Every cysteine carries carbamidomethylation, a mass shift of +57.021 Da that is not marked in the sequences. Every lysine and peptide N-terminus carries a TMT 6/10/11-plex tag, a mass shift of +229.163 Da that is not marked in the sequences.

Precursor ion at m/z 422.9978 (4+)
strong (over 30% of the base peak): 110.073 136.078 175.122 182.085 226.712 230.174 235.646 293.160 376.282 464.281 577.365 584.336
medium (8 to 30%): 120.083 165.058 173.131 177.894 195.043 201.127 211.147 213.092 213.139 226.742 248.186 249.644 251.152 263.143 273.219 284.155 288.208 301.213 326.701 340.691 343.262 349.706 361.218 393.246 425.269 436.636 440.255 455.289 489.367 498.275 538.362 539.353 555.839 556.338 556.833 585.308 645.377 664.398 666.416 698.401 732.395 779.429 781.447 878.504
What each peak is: immonium H = 110.07; y1 = 175.12; y3 2+ = 213.14; tag ion = 230.17; b2 2+ = 249.64; b3-H2O 2+ = 284.16; y2 = 288.21; b3 2+ = 293.16; b4-H2O 2+ = 340.69; b4 2+ = 349.71; b1 = 361.22; y3 = 425.27; b2 = 498.28; y4 = 538.36; b3 = 585.31; y5 = 666.42; b4 = 698.40; y6 = 781.45; y7 = 878.50
Top candidate: MHSLLPDQLHIR [secure, 99%]
Elemental formula: C72[13C]4H126N21[15N]O19S
Precursor mass error: +13.4 ppm
Bond coverage: 11 of 11
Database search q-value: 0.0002
Order not shown by the fragments: none

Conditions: organism=Arabidopsis thaliana. Sample conditions: material: whole seedlings. Digestion protease: trypsin. Acquisition details: instrument Q Exactive, fragmentation HCD.